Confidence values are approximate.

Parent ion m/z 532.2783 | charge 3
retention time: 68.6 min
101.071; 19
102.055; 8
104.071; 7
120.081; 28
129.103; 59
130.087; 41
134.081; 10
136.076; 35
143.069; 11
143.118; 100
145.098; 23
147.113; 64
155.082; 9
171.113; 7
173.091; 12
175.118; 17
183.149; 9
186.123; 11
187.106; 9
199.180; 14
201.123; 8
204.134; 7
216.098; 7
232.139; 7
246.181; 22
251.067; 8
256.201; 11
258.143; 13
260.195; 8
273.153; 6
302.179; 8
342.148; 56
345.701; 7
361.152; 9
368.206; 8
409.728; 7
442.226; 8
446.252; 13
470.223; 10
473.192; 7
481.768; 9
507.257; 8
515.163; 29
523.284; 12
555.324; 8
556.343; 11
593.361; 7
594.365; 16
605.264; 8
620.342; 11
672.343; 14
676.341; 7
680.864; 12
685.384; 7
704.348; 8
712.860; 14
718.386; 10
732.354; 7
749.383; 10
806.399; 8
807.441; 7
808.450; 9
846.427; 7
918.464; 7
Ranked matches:
1. (+57.02)-LLRDYQELM(+15.99)NVK [0.90]
Mass error: -3.4 ppm; Explained intensity: 49%; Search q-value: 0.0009; Precursor neutral mass: 1593.813 Da; Order not fixed by the main ion series: L2-D4, M9-N10
Explained peaks:
101.071: Q immonium
102.055: E immonium
129.103: y1-H2O+
130.087: y1-NH3+
136.076: Y immonium
143.118: a1+
147.113: y1+
171.113: b1+
246.181: y2+
256.201: a2+
361.152: int. M(+15.99)NV
507.257: y4+
555.324: b4+
556.343: y5-CH4SO+
620.342: y5+
680.864: y11-CH4SO++
685.384: y6-CH4SO+
704.348: y11-NH3++
712.860: y11++
718.386: b5+
732.354: y6-NH3+
749.383: y6+

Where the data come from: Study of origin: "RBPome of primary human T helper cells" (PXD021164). The analysed material came from Homo sapiens. Sample conditions: material: CD4+ T helper cells (TH0 culture); treatment: UV crosslinking; extract: oligo-dT RNA interactome capture eluate, RNase treated. Digest: trypsin. Setup: Q Exactive HF, HCD.